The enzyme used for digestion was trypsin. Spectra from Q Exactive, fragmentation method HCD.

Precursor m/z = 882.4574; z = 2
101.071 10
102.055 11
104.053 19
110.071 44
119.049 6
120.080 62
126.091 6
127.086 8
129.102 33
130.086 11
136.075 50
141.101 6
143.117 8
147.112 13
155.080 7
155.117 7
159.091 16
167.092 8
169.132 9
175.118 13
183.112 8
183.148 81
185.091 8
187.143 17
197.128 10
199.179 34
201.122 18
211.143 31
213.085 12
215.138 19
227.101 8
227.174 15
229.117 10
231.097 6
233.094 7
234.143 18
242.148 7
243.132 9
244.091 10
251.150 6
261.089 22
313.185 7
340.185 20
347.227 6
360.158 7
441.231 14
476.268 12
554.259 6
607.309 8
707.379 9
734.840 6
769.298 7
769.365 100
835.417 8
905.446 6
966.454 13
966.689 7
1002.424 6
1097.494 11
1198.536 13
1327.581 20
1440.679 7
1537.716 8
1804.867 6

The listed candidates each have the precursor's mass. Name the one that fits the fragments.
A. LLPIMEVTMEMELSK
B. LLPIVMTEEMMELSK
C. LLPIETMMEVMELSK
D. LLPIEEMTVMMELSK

Candidate C, LLPIETMMEVMELSK. b and y ions with a match: 10 for A, 11 for B, 14 for C and 11 for D.

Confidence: high
Assignments:
m/z 102.055: E immonium
m/z 104.053: M immonium
m/z 129.102: y1-H2O
m/z 130.086: y1-NH3
m/z 147.112: y1
m/z 199.179: a2
m/z 227.174: b2
m/z 234.143: y2
m/z 340.185: int PIE
m/z 347.227: y3
m/z 360.158: int MEV
m/z 441.231: int PIET
m/z 476.268: y4
m/z 607.309: y5
m/z 769.365: y13(2+)
m/z 835.417: y7
m/z 966.454: y8
m/z 1097.494: y9
m/z 1198.536: y10
m/z 1327.581: y11
m/z 1440.679: y12
m/z 1537.716: y13